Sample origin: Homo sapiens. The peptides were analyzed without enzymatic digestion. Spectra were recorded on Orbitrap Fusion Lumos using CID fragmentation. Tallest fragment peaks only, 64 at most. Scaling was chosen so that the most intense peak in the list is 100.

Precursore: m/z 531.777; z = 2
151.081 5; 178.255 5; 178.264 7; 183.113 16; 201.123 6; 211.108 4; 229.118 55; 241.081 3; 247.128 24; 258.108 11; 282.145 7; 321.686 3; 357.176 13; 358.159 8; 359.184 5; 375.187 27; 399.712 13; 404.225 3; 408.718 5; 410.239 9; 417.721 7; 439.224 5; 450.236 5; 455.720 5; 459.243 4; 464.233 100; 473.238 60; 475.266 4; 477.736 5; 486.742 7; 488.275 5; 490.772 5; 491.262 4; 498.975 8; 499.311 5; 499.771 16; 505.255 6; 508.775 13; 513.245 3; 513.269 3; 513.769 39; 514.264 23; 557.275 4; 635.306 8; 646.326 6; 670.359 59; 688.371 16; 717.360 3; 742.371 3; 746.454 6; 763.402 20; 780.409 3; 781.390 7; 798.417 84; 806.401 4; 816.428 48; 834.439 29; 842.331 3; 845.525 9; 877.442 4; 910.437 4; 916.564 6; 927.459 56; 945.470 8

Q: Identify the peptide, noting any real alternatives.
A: EVAKM(ox)IQEV (almost certain)

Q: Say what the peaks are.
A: b(8)-H2O^2 464.23; b(7)-H2O 798.42; b(8)^2 473.24; b(6)-H2O 670.36; b(8)-H2O 927.46; b(2) 229.12; b(7) 816.43; y(7) 834.44; y(3) 375.19; y(2) 247.13; y(6) 763.40; b(6) 688.37; y(3)-H2O 357.18; b(7)-H2O^2 399.71; internal QE 258.11; b(4)-H2O 410.24; b(8) 945.47; y(5) 635.31; y(3)-NH3 358.16; y(7)^2 417.72; b(3)-H2O 282.15; a(2) 201.12; b(7)^2 408.72; y(4) 488.28; b(5)-H2O 557.28; b(2)-H2O 211.11

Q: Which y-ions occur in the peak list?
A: y2, y3, y4, y5, y6 and y7.

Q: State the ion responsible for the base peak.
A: At m/z 464.233 the ion is b(8)-H2O^2, which denotes the first 8 residues (EVAKMIQE), charge 2+ after loss of water.